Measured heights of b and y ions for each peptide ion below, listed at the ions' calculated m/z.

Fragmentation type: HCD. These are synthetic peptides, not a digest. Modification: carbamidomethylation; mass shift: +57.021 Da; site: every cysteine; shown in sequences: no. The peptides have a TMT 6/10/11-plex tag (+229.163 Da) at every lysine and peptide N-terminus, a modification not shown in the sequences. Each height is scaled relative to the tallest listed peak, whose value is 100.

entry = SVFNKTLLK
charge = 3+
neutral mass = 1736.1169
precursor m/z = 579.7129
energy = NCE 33
| mz | RelativeIntensity | assignment |
| :--- | :--- | :--- |
| 317.202 | 50 | b1 |
| 376.276 | 75 | y1 |
| 416.271 | 50 | b2 |
| 489.360 | 75 | y2 |
| 517.824 | 50 | b5^2+ |
| 568.347 | 75 | b6^2+ |
| 587.900 | 25 | y6^2+ |
| 602.444 | 50 | y3 |
| 624.889 | 100 | b7^2+ |
| 661.434 | 75 | y7^2+ |
| 681.431 | 75 | b8^2+ |
| 703.492 | 25 | y4 |
| 710.968 | 50 | y8^2+ |

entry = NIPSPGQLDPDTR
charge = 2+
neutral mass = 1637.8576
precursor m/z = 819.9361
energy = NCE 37
| mz | RelativeIntensity | assignment |
| :--- | :--- | :--- |
| 175.119 | 9 | y1 |
| 276.167 | 100 | y2 |
| 344.213 | 65 | b1 |
| 457.297 | 34 | b2 |
| 488.246 | 71 | y4 |
| 499.749 | 1 | y9^2+ |
| 554.350 | 2 | b3 |
| 603.273 | 1 | y5 |
| 641.382 | 10 | b4 |
| 795.456 | 1 | b6 |
| 901.437 | 1 | y8 |
| 923.515 | 3 | b7 |
| 998.490 | 4 | y9 |
| 1036.599 | 1 | b8 |
| 1085.522 | 2 | y10 |
| 1151.626 | 11 | b9 |
| 1182.575 | 18 | y11 |
| 1295.659 | 2 | y12 |
| 1363.706 | 2 | b11 |
| 1464.753 | 1 | b12 |

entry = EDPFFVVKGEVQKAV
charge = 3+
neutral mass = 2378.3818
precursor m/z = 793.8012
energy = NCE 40
| mz | RelativeIntensity | assignment |
| :--- | :--- | :--- |
| 359.213 | 18 | b1 |
| 474.240 | 100 | b2 |
| 546.381 | 8 | y3 |
| 571.292 | 3 | b3 |
| 658.919 | 7 | y8^2+ |
| 674.440 | 10 | y4 |
| 708.453 | 4 | y9^2+ |
| 710.916 | 3 | b8^2+ |
| 718.361 | 13 | b4 |
| 757.987 | 3 | y10^2+ |
| 773.508 | 7 | y5 |
| 803.948 | 7 | b10^2+ |
| 831.521 | 6 | y11^2+ |
| 853.482 | 3 | b11^2+ |
| 865.429 | 16 | b5 |
| 902.551 | 2 | y6 |
| 917.511 | 3 | b12^2+ |
| 953.582 | 16 | y13^2+ |
| 959.572 | 17 | y7 |
| 964.498 | 9 | b6 |
| 1063.566 | 4 | b7 |
| 1316.830 | 5 | y8 |
| 1415.899 | 2 | y9 |

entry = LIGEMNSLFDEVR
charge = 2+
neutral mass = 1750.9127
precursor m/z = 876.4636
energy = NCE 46
| mz | RelativeIntensity | assignment |
| :--- | :--- | :--- |
| 175.119 | 100 | y1 |
| 274.187 | 86 | y2 |
| 343.254 | 100 | b1 |
| 403.230 | 59 | y3 |
| 456.338 | 29 | b2 |
| 513.360 | 25 | b3 |
| 518.257 | 7 | y4 |
| 642.402 | 63 | b4 |
| 665.325 | 5 | y5 |
| 773.443 | 24 | b5 |
| 778.409 | 4 | y6 |
| 865.441 | 5 | y7 |
| 887.486 | 22 | b6 |
| 974.518 | 13 | b7 |
| 979.484 | 3 | y8 |
| 1087.602 | 1 | b8 |
| 1110.525 | 5 | y9 |
| 1296.589 | 4 | y11 |
| 1349.697 | 1 | b10 |
| 1409.673 | 4 | y12 |

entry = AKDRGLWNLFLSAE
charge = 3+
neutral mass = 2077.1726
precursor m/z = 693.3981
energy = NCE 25
| mz | RelativeIntensity | assignment |
| :--- | :--- | :--- |
| 148.060 | 62 | y1 |
| 219.098 | 53 | y2 |
| 306.130 | 38 | y3 |
| 387.250 | 17 | b3^2+ |
| 419.214 | 15 | y4 |
| 465.300 | 3 | b4^2+ |
| 550.353 | 1 | b6^2+ |
| 566.282 | 6 | y5 |
| 643.393 | 4 | b7^2+ |
| 679.366 | 3 | y6 |
| 700.414 | 10 | b8^2+ |
| 756.956 | 37 | b9^2+ |
| 830.490 | 87 | b10^2+ |
| 887.032 | 100 | b11^2+ |
| 930.548 | 56 | b12^2+ |
| 966.067 | 25 | b13^2+ |
| 1305.695 | 3 | y11 |

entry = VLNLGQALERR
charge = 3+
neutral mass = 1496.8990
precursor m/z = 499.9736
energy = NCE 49
| mz | RelativeIntensity | assignment |
| :--- | :--- | :--- |
| 166.114 | 23 | y2^2+ |
| 175.119 | 86 | y1 |
| 287.177 | 1 | y4^2+ |
| 322.696 | 3 | y5^2+ |
| 329.239 | 100 | b1 |
| 331.220 | 7 | y2 |
| 386.725 | 2 | y6^2+ |
| 415.236 | 2 | y7^2+ |
| 442.323 | 78 | b2 |
| 460.263 | 2 | y3 |
| 471.778 | 2 | y8^2+ |
| 528.799 | 2 | y9^2+ |
| 556.366 | 94 | b3 |
| 573.347 | 2 | y4 |
| 585.341 | 6 | y10^2+ |
| 644.384 | 3 | y5 |
| 669.450 | 7 | b4 |
| 726.471 | 9 | b5 |
| 829.464 | 2 | y7 |
| 854.530 | 3 | b6 |

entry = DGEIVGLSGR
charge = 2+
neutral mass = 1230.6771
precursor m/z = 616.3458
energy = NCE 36
| mz | RelativeIntensity | assignment |
| :--- | :--- | :--- |
| 175.119 | 38 | y1 |
| 232.140 | 9 | y2 |
| 319.172 | 9 | y3 |
| 345.197 | 46 | b1 |
| 402.219 | 8 | b2 |
| 432.257 | 6 | y4 |
| 489.278 | 24 | y5 |
| 531.261 | 71 | b3 |
| 588.346 | 23 | y6 |
| 644.345 | 76 | b4 |
| 701.430 | 35 | y7 |
| 743.414 | 45 | b5 |
| 800.435 | 90 | b6 |
| 830.473 | 7 | y8 |
| 887.495 | 100 | y9 |
| 913.519 | 31 | b7 |
| 1000.551 | 14 | b8 |
| 1057.573 | 19 | b9 |

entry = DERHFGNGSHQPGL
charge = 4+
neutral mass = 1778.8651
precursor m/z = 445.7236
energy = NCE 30
| mz | RelativeIntensity | assignment |
| :--- | :--- | :--- |
| 132.102 | 17 | y1 |
| 189.123 | 5 | y2 |
| 286.176 | 12 | y3 |
| 315.674 | 3 | b3^2+ |
| 345.197 | 25 | b1 |
| 362.516 | 4 | b7^3+ |
| 384.204 | 7 | b4^2+ |
| 456.220 | 18 | b10^3+ |
| 474.240 | 2 | b2 |
| 486.248 | 4 | b6^2+ |
| 498.906 | 100 | b11^3+ |
| 531.257 | 2 | b12^3+ |
| 543.270 | 4 | b7^2+ |
| 550.264 | 59 | b13^3+ |
| 571.781 | 3 | b8^2+ |
| 575.773 | 5 | y11^2+ |
| 615.297 | 12 | b9^2+ |
| 683.826 | 49 | b10^2+ |
| 747.855 | 14 | b11^2+ |

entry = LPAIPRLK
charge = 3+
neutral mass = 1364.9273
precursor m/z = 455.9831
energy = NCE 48
| mz | RelativeIntensity | assignment |
| :--- | :--- | :--- |
| 343.254 | 100 | b1 |
| 371.760 | 8 | y4^2+ |
| 376.276 | 29 | y1 |
| 428.303 | 2 | y5^2+ |
| 440.307 | 21 | b2 |
| 463.821 | 2 | y6^2+ |
| 489.360 | 27 | y2 |
| 511.344 | 50 | b3 |
| 512.347 | 31 | y7^2+ |
| 624.428 | 7 | b4 |
| 742.514 | 4 | y4 |
| 855.598 | 1 | y5 |
| 926.635 | 1 | y6 |
| 1023.688 | 3 | y7 |

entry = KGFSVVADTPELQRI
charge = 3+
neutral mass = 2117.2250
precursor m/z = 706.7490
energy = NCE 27
| mz | RelativeIntensity | assignment |
| :--- | :--- | :--- |
| 288.203 | 2 | y2 |
| 294.218 | 3 | b1^2+ |
| 322.728 | 1 | b2^2+ |
| 378.224 | 6 | y6^2+ |
| 396.263 | 12 | b3^2+ |
| 416.262 | 3 | y3 |
| 428.748 | 2 | y7^2+ |
| 439.779 | 15 | b4^2+ |
| 489.313 | 36 | b5^2+ |
| 529.346 | 13 | y4 |
| 538.847 | 45 | b6^2+ |
| 574.366 | 30 | b7^2+ |
| 631.879 | 100 | b8^2+ |
| 682.403 | 38 | b9^2+ |
| 755.441 | 24 | y6 |
| 795.451 | 9 | b11^2+ |
| 851.993 | 2 | b12^2+ |
| 856.489 | 29 | y7 |
| 916.022 | 2 | b13^2+ |
| 971.516 | 9 | y8 |
| 977.618 | 3 | b5 |
| 1042.553 | 12 | y9 |
| 1141.621 | 6 | y10 |

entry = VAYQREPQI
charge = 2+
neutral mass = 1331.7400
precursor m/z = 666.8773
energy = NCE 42
| mz | RelativeIntensity | assignment |
| :--- | :--- | :--- |
| 132.102 | 4 | y1 |
| 260.160 | 14 | y2 |
| 329.239 | 85 | b1 |
| 357.213 | 53 | y3 |
| 400.276 | 100 | b2 |
| 424.253 | 50 | b5^2+ |
| 488.774 | 25 | b6^2+ |
| 537.301 | 4 | b7^2+ |
| 563.339 | 87 | b3 |
| 601.330 | 10 | b8^2+ |
| 642.357 | 8 | y5 |
| 691.398 | 44 | b4 |
| 770.416 | 9 | y6 |
| 933.479 | 15 | y7 |
| 1004.516 | 39 | y8 |

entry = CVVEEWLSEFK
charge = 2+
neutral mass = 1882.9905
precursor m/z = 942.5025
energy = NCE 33
| mz | RelativeIntensity | assignment |
| :--- | :--- | :--- |
| 376.276 | 86 | y1 |
| 390.201 | 100 | b1 |
| 489.269 | 76 | b2 |
| 523.344 | 78 | y2 |
| 588.338 | 24 | b3 |
| 717.380 | 69 | b4 |
| 739.419 | 81 | y4 |
| 846.423 | 71 | b5 |
| 852.503 | 29 | y5 |
| 1032.502 | 24 | b6 |
| 1038.582 | 70 | y6 |
| 1145.586 | 34 | b7 |

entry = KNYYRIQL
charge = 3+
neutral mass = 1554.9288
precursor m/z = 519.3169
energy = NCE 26
| mz | RelativeIntensity | assignment |
| :--- | :--- | :--- |
| 132.102 | 30 | y1 |
| 294.218 | 37 | b1^2+ |
| 351.239 | 19 | b2^2+ |
| 432.771 | 77 | b3^2+ |
| 514.302 | 100 | b4^2+ |
| 648.895 | 21 | b6^2+ |
| 692.409 | 22 | y5 |
| 969.515 | 16 | y7 |

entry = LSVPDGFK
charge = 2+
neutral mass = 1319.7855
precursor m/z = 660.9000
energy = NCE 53
| mz | RelativeIntensity | assignment |
| :--- | :--- | :--- |
| 343.254 | 98 | b1 |
| 376.276 | 27 | y1 |
| 430.286 | 100 | b2 |
| 523.344 | 5 | y2 |
| 529.355 | 7 | b3 |
| 580.366 | 20 | y3 |
| 695.393 | 4 | y4 |
| 741.434 | 1 | b5 |
| 792.445 | 5 | y5 |